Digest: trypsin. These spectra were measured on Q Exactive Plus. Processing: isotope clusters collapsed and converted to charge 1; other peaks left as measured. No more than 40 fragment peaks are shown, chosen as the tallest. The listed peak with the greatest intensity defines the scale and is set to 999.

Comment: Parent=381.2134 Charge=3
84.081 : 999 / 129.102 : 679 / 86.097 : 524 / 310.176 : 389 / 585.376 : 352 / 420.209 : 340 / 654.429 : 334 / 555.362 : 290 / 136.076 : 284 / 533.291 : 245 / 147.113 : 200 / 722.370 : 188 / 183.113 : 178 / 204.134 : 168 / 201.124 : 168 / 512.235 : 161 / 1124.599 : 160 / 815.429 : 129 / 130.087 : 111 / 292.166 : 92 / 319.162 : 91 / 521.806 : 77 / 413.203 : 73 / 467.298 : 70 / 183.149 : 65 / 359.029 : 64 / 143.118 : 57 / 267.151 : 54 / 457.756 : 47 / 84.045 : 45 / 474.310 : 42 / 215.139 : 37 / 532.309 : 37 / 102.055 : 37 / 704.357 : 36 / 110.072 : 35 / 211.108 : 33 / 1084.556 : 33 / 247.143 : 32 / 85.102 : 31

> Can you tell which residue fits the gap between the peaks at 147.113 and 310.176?
The spacing of 163.063 matches tyrosine (Y), whose residue mass is 163.063.

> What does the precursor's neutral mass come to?
Applying (m/z − 1.00728) × 3 yields 1140.618 Da.

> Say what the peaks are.
147.113 is y1+ +K, 310.176 is y2+ +Y, 512.235 is y4+ +SD, 722.370 is y6+ +PI, 292.166 is b2+ +KY, 129.102 is y1-H2O+, 130.087 is y1-NH3+, 704.357 is y6-H2O+, 815.429 is b7-NH3+, 413.203 is int. PISD, 84.081 is immonium K-NH3, 86.097 is immonium L/I, 136.076 is immonium Y

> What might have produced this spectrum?
KYKPISDYK
Conf.: 99%

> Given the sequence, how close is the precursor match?
The m/z calculates to 381.2132, so the error is +0.4 ppm.

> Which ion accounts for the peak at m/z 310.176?
The signal at m/z 310.176 corresponds to y2+, namely the last 2 residues (YK), charge 1+.

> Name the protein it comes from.
Tail-specific protease (BKM63_08145, A0A1J7CML4), residues 649 to 657 (other genes whose proteins hold it: 1).

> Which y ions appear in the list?
y1, y2, y4 and y6.